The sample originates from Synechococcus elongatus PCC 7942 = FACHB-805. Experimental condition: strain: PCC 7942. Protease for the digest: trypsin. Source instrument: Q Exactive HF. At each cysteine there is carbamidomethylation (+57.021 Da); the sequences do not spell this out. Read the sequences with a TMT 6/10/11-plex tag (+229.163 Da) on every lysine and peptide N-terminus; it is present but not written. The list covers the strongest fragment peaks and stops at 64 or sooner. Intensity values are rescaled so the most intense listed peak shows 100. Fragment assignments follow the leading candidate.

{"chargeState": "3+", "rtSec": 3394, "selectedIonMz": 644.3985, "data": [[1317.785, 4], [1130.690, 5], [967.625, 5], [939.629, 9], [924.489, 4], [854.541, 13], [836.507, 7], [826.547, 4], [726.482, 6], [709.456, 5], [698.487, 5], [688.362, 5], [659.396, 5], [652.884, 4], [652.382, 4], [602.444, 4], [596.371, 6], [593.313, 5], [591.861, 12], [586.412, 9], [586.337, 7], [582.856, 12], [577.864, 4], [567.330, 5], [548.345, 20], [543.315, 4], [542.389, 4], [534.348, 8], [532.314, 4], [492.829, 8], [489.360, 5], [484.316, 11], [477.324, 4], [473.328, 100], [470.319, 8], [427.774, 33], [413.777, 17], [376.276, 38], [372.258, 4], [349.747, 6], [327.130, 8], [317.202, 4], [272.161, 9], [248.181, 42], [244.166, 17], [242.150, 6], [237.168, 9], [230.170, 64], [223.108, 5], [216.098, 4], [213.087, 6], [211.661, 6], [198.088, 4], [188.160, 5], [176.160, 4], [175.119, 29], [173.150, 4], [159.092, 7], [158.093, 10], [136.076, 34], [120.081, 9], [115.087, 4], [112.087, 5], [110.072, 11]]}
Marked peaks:
ion	m/z
y2	473.33
cleaved tag	230.17
y1	376.28
imm(Y)	136.08
b6(2+)	427.77
b8(2+)	548.35
b6	854.54
b9-18(2+)	582.86
b9(2+)	591.86
b7(2+)	484.32
y2(2+)	237.17
y3	586.41
a7	939.63
y5	836.51
b4-17	596.37
int(LQ)	242.15
b5	726.48
a5	698.49
imm(R-17)	112.09
b7	967.63
b5-17	709.46
a6	826.55
int(QS)	216.10
int(QS-18)	198.09
Candidates:
#1 RVAGLQLQSYLPK (prob. 99%)
Chemical formula: C83[13C]8H153N21[15N]2O22
Precursor mass error: -1.7 ppm
Explained intensity: 58%
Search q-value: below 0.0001
Precursor neutral mass: 1930.174 Da